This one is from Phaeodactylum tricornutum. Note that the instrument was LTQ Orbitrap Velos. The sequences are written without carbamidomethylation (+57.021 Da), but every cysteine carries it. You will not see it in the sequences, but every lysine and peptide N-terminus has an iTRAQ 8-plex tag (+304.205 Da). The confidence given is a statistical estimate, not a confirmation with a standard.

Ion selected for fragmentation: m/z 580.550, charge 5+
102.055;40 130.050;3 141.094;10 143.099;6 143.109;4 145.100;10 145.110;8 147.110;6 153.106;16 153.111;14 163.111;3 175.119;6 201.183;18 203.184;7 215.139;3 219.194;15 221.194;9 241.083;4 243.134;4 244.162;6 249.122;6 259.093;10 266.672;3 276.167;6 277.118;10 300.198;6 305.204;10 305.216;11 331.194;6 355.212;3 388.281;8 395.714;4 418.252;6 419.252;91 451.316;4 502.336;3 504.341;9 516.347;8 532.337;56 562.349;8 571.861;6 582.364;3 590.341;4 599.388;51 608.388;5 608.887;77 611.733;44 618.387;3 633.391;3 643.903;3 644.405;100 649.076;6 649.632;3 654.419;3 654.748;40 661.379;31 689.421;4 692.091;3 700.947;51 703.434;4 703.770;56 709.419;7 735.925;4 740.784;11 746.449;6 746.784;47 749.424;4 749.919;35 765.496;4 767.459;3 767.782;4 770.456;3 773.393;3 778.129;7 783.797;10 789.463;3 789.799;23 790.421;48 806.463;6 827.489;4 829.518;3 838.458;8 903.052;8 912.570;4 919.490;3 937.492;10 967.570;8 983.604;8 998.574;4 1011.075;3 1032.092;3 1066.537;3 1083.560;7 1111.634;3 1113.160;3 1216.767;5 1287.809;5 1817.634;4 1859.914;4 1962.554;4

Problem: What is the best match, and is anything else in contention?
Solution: NIEEFEKIAGQKPLITR (high, 99%)

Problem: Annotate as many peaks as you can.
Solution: Imm-E 102.055; y1 175.119; internal IT 215.139; internal EE-H2O 241.083; internal IE 243.134; internal EF-CO 249.122; internal EE 259.093; y2 276.167; internal EF 277.118; y5++ 300.198; cleaved tag 305.216; b1 419.252; y4 502.336; a2 504.341; y6++ 516.347; b2 532.337; internal EK 562.349; y7-NH3++ 571.861; y5-NH3 582.364; y5 599.388; y8++ 608.887; y11+++ 611.733; internal GQK 618.387; a3 633.391; y9++ 644.405; y12+++ 654.748; b3 661.379; internal AGQK 689.421; y10++ 700.947; y13+++ 703.770; internal FEK 709.419; y14+++ 746.784; b7++ 749.919; b12+++ 767.459; b12+++ 13C 767.782; b4-NH3 773.393; y15+++ 789.799; b4 790.421; b8++ 806.463; y16+++ 827.489; internal EFEK 838.458; b5-H2O 919.490; b5 937.492; b6 1066.537; y8 1216.767; y9 1287.809

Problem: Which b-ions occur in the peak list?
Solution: b1, b2, b3, b4, b5, b6, b7, b8 and b12.

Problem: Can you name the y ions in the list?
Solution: y1, y2, y4, y5, y6, y8, y9, y10, y11, y12, y13, y14, y15 and y16.

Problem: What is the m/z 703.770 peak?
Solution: The m/z 703.770 peak is y13+++, meaning the last 13 residues (FEKIAGQKPLITR), charge 3+.